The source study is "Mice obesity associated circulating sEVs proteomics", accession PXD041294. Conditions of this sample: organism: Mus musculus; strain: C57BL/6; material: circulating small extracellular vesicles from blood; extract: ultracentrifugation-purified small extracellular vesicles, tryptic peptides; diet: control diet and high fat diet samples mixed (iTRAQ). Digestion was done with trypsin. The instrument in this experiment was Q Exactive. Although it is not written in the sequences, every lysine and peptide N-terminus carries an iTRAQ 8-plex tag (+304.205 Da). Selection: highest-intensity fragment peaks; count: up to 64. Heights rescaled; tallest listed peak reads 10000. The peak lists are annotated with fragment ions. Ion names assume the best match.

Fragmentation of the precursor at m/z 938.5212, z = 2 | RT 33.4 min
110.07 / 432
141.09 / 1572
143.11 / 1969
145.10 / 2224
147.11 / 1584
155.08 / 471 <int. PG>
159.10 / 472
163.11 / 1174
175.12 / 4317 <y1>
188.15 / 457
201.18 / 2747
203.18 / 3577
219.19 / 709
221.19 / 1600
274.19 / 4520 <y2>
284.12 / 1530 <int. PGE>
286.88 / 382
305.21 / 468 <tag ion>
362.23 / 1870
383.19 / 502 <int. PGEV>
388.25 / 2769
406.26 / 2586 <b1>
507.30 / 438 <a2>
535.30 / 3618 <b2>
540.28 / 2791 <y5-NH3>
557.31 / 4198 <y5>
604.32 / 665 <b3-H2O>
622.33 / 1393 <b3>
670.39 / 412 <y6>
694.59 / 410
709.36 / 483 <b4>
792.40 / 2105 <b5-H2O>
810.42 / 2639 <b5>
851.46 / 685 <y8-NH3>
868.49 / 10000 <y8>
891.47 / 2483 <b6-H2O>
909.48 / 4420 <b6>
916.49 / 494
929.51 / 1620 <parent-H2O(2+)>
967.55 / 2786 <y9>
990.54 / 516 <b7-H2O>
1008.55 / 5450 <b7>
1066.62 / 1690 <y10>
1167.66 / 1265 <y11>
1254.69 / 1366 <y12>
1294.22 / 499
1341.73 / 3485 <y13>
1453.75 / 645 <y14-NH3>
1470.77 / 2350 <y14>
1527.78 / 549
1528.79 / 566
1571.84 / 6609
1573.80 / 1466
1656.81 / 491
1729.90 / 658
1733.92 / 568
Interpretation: TESSTVVPTLPGEVR
Confidence: confident
Elemental formula: C74[13C]7H138N21[15N]O28
Calculated monoisotopic mass: 1875.0256 Da
Error: +1.2 ppm
Share of listed intensity explained: 67%
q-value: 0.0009
Observed mass: 1875.028 Da
Residues the ladder does not order: P8-T9, P11-E13